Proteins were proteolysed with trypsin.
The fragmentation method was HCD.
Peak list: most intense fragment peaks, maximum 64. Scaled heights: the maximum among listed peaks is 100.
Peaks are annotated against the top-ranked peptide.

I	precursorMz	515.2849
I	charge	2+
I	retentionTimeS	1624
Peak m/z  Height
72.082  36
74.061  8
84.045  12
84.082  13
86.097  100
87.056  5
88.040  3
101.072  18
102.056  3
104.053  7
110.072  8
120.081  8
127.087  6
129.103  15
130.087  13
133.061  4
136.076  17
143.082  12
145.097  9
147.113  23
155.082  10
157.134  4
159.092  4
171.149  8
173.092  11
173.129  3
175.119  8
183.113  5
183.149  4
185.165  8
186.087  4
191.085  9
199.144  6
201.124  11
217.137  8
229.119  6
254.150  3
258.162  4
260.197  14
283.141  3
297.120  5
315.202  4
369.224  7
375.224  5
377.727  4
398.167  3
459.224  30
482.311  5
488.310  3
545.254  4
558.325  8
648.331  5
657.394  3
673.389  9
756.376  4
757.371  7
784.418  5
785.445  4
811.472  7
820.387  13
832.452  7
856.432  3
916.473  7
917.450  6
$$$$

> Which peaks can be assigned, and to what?
84.045 -> imm(Q-NH3), 84.082 -> imm(K-NH3), 86.097 -> imm(L/I), 88.040 -> imm(D), 101.072 -> imm(Q), 129.103 -> y1-H2O, 130.087 -> y1-NH3, 147.113 -> y1, 201.124 -> a2, 229.119 -> b2, 260.197 -> y2, 375.224 -> y3, 488.310 -> y4, 673.389 -> y6, 784.418 -> y7-NH3, 916.473 -> y8

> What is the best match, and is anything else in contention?
- LDQGQLDIK - 99%

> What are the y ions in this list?
y1, y2, y3, y4, y6 and y8.

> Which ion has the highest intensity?
The peak at m/z 86.097 belongs to imm(L/I), i.e. the immonium ion of leucine or isoleucine.

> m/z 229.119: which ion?
That peak, m/z 229.119, is b2: the first 2 residues (LD), charge 1+.